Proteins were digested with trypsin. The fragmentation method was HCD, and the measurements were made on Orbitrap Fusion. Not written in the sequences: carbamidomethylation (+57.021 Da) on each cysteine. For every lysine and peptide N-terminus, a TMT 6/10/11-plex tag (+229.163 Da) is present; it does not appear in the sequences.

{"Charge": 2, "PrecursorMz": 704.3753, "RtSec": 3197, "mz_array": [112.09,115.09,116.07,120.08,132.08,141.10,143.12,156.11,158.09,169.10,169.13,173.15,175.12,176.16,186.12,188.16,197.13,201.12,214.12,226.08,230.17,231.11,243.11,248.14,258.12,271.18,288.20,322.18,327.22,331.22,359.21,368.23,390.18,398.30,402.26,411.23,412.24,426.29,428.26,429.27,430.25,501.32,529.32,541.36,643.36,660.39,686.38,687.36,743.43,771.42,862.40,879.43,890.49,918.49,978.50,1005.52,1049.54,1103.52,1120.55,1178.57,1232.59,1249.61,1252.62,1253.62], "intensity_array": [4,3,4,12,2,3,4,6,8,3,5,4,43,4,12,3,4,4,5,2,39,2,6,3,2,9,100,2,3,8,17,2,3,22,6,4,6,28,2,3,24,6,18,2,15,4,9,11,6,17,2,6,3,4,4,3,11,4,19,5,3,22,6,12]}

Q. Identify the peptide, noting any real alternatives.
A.
1) EAVNQFSDIR	0.99

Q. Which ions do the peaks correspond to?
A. 175.12: y1; 288.20: y2; 879.43: y7; 978.50: y8; 1049.54: y9; 359.21: b1; 430.25: b2; 529.32: b3; 643.36: b4; 771.42: b5; 918.49: b6; 1005.52: b7; 1120.55: b8; 158.09: y1-NH3; 271.18: y2-NH3; 862.40: y7-NH3; 412.24: b2-H2O; 1103.52: b8-NH3; 331.22: a1; 402.26: a2; 501.32: a3; 743.43: a5; 890.49: a6; 186.12: internal VN-CO; 214.12: internal VN; 243.11: internal NQ; 390.18: internal NQF; 112.09: imm(R-NH3); 120.08: imm(F); 230.17: cleaved tag

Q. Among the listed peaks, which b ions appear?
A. b1, b2, b3, b4, b5, b6, b7 and b8.